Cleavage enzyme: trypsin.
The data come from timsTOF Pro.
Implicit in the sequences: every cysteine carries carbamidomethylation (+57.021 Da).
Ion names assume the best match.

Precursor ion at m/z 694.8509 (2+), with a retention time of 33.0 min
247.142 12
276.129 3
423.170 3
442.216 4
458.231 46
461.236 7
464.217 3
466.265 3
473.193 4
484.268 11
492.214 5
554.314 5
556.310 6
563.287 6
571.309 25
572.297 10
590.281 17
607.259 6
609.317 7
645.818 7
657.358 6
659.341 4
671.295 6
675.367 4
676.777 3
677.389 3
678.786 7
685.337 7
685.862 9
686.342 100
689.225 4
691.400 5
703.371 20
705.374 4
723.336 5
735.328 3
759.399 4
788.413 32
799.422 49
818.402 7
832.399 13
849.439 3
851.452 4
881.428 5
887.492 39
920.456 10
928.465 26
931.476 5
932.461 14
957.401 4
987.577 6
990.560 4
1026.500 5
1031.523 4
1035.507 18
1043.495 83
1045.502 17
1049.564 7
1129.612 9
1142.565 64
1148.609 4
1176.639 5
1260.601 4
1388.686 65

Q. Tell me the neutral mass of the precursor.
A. M = (m/z − 1.00728) × 2 = 1387.687 Da.

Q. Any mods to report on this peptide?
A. Negative.

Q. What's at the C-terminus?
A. Arginine (R).

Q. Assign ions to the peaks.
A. 458.231 -> y4 | 571.309 -> y5 +L | 686.342 -> y6 +D | 799.422 -> y7 +L | 928.465 -> y8 +E | 1043.495 -> y9 +D | 1142.565 -> y10 +V | 247.142 -> b2 +VF | 461.236 -> b4 +VD | 590.281 -> b5 +E | 703.371 -> b6 +L | 818.402 -> b7 +D | 931.476 -> b8 +L | 675.367 -> a6 | 685.862 -> precursor-H2O^2

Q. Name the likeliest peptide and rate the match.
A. VFVDELDLPADR
P(correct): 99%

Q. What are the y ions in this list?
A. y4, y5, y6, y7, y8, y9 and y10.